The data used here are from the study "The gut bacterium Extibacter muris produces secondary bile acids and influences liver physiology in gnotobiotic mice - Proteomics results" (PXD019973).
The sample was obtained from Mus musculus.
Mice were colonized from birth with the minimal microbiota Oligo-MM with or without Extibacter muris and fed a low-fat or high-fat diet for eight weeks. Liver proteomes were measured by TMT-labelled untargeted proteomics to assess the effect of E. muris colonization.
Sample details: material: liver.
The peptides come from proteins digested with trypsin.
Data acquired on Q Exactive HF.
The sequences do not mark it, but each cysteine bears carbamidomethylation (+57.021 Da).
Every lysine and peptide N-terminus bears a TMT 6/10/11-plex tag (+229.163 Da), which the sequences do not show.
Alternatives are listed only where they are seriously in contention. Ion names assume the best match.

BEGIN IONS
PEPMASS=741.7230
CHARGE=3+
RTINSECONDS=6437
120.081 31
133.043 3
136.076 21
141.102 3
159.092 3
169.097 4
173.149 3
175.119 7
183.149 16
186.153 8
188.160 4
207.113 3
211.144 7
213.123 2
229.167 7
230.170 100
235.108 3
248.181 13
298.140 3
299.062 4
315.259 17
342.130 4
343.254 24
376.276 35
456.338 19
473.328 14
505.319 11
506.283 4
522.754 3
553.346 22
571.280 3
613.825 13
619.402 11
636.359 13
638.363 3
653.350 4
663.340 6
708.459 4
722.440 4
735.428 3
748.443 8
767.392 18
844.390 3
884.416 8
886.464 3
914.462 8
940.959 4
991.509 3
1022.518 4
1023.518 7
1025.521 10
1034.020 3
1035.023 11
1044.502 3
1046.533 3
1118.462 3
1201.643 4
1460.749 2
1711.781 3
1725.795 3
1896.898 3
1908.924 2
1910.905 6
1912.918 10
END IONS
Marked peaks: none
Call: no reliable match
Observed mass: 2222.147 Da